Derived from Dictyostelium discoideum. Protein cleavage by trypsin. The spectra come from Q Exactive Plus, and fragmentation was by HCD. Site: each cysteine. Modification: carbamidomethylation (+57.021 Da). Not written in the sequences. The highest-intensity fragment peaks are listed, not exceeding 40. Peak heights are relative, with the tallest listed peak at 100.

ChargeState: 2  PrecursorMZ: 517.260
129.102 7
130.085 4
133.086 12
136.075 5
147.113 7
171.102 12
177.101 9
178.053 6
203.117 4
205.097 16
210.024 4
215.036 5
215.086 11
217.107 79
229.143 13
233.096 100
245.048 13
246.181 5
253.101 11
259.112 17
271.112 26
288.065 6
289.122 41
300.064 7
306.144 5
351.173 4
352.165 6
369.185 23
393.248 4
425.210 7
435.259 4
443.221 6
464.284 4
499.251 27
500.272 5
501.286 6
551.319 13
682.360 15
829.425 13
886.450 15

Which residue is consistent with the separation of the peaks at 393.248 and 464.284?
That is a gap of 71.036, so it matches alanine (A) (residue mass 71.037).

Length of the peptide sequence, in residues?
Residues: 9.

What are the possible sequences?
FGFMSAFVK
Probability correct: 0.99

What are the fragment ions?
205.097 → b2
886.450 → y8
682.360 → y6
829.425 → y7
551.319 → y5
177.101 → a2
147.113 → y1
129.102 → y1-H2O
352.165 → b3
246.181 → y2
464.284 → y4
130.085 → y1-NH3
393.248 → y3